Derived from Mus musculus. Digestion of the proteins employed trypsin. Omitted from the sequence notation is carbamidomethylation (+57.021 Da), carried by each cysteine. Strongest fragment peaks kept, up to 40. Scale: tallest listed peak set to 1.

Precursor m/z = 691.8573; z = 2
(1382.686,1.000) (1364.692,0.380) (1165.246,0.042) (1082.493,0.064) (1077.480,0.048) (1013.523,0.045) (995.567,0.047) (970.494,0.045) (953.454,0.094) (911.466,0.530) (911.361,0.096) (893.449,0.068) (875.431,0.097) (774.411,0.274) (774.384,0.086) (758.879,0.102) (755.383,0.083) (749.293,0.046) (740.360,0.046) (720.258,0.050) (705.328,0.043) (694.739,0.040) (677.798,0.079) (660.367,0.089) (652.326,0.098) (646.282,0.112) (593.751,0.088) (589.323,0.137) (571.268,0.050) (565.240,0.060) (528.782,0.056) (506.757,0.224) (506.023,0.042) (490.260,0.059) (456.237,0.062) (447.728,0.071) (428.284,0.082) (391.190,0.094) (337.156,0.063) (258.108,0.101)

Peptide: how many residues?
12 residues in total.

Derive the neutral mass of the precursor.
1381.700 Da, which is the difference m/z − 1.00728 multiplied by 2.

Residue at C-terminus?
Arginine [R].

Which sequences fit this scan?
EQLTHNAVVESR
Assignment confidence: high

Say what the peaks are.
  391.19 y3+
  490.26 y4+
  589.32 y5+
  660.37 y6+
  774.41 y7+
  911.47 y8+
  456.24 y8++
  506.76 y9++
  258.11 b2+
  893.45 b8+
  447.73 y8-NH3++
  705.33 b6-H2O+
  875.43 b8-H2O+

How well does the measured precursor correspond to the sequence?
Expected m/z 691.8548; deviation +3.7 ppm.

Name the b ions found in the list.
b2 and b8.